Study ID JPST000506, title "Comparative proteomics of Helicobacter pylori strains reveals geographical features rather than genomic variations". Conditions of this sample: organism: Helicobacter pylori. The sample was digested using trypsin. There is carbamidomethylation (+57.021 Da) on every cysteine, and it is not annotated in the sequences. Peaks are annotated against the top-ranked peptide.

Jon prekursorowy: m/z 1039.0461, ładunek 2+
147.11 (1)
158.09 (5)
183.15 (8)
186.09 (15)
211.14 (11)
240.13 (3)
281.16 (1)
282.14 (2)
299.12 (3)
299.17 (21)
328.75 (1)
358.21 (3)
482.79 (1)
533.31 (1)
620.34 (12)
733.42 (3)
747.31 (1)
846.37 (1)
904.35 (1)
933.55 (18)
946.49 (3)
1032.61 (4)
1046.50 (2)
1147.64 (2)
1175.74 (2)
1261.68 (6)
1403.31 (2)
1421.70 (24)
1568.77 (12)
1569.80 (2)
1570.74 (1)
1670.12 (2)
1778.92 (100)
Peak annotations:
- 147.11: y1
- 533.31: y4
- 620.34: y5
- 733.42: y6
- 933.55: y8
- 1032.61: y9
- 1147.64: y10
- 1261.68: y11
- 1421.70: y12
- 1568.77: y13
- 1778.92: y15
- 946.49: y16++
- 186.09: b2
- 299.17: b3
- 281.16: b3-H2O
- 282.14: b3-NH3
- 158.09: a2
- 183.15: internal-LP-CO
- 211.14: internal-LP
- 358.21: internal-PLF
- 747.31: internal-PLFCND
- 1569.80: y13 M+1
Assignment: NALPLFCNDVSLLSCILK 90%; NALPLFCNDVSLLSCLLK 10%
Leucine and isoleucine cannot be told apart here.
Modified residues: only the fixed ones | Molecular formula: C92H153N23O27S2 | Error: +1.4 ppm | Neutral mass: 2076.078 Da